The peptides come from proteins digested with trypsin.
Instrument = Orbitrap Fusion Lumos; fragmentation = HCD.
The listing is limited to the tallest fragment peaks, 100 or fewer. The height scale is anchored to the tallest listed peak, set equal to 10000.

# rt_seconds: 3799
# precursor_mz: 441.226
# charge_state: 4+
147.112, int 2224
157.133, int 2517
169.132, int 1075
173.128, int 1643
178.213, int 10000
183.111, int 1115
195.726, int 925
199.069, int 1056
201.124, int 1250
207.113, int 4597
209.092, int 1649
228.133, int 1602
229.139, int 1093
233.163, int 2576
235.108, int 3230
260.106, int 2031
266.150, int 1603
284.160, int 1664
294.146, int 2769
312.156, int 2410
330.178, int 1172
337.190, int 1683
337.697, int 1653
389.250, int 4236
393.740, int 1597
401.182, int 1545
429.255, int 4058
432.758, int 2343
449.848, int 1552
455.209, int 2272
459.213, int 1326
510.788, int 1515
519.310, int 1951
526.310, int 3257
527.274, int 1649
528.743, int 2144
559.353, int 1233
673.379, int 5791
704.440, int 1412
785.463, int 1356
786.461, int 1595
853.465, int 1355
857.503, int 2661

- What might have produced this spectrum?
    ESLEPDAYALFHK[+114.0429]K | high
  ESLEPDAYALFHKK[+114.0429] | very low
Same sequence; the site is what is uncertain.

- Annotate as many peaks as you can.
  673.379 -> y4 | 389.250 -> y2 | 429.255 -> y6^2+ | 526.310 -> y3 | 857.503 -> y6 | 312.156 -> b3-H2O | 147.112 -> y1 | 337.190 -> y4^2+ | 527.274 -> internal-FHK[+114.0429] | 393.740 -> y5^2+ | 786.461 -> y5 | 510.788 -> y7^2+ | 459.213 -> b4 | 199.069 -> b2-H2O

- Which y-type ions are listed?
  y1, y2, y3, y4, y5, y6 and y7.